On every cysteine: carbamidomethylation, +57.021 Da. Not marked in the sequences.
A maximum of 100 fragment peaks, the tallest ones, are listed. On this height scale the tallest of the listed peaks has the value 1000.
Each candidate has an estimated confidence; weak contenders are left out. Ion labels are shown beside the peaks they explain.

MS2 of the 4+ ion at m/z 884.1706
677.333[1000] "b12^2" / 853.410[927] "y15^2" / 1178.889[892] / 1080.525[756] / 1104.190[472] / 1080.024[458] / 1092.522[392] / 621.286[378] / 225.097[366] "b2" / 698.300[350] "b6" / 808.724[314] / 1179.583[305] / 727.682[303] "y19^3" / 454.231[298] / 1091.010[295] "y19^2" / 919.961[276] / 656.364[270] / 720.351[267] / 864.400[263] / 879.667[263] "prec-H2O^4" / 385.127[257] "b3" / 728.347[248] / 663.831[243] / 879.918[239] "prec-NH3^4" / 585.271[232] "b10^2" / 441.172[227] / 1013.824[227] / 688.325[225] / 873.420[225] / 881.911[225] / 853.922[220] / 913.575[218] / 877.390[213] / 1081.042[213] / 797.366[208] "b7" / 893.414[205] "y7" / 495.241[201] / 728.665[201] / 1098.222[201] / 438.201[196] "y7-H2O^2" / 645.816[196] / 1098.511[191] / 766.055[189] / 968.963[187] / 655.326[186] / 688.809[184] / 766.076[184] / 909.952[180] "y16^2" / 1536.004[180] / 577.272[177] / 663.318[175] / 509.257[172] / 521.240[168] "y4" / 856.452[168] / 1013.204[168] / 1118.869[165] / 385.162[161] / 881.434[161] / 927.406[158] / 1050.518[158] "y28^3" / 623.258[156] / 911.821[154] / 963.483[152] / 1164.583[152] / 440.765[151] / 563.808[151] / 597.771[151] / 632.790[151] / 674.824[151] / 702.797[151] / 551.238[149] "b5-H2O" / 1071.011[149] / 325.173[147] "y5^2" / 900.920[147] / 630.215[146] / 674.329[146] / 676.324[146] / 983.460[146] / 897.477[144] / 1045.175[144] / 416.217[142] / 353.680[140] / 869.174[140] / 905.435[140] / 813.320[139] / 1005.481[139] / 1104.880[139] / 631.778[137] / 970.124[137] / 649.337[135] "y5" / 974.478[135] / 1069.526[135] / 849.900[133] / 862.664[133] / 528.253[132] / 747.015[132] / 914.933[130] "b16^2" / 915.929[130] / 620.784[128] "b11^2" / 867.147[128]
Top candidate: SHCIAEVEKDAIPENLPPLTADFAEDKDVCK and a sodium ion in place of a proton (+21.982 Da), position not fixed by the fragments
Match confidence: 40%
Observed mass: 3532.653 Da

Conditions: Species listed for the study: Homo sapiens and Sus scrofa domesticus. The sample: material: bioengineered gastric mucus (organoid air-liquid interface monolayer); strain: gastric organoid. Digestion protease: trypsin. For these measurements the instrument was Bruker Daltonics timsTOF series.